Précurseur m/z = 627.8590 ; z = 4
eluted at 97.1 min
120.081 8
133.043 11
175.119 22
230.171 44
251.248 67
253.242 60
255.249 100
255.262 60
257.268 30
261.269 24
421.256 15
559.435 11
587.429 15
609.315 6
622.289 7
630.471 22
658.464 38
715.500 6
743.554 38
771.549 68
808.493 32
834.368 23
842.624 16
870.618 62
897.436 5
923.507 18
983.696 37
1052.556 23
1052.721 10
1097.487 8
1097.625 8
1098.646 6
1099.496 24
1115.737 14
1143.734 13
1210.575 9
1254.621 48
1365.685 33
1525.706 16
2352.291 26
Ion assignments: {"120.081": "imm(F)", "133.043": "imm(C(cam))", "175.119": "y1", "230.171": "cleaved tag", "559.435": "a1", "587.429": "b1", "630.471": "a2", "658.464": "b2", "743.554": "a3", "771.549": "b3", "808.493": "y4", "842.624": "a4", "870.618": "b4", "923.507": "y5", "983.696": "b5", "1052.556": "y6", "1115.737": "a6", "1143.734": "b6", "1365.685": "y9", "1525.706": "y10"}
Suggested sequence: [+229.1629]-K[+229.1629]AIVIC[+57.0215]PTDEDFK[+229.1629]ER
ID confidence: 0.99
Alternative assignments: none close
Error: +1.7 ppm
Explained intensity: 50%
Bond coverage: 10 of 14
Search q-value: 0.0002

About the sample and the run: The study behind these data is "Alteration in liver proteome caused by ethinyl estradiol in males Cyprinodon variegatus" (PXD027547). Derived from Cyprinodon variegatus. Recorded for this sample: run type: fraction series; material: liver; sex: male; TMT mix: 5 ethinyl estradiol 100 ng/L pools and 5 solvent control (DMSO) pools; time: 7 days exposure. Enzyme: trypsin. What were the spectra measured on? LTQ Orbitrap Elite.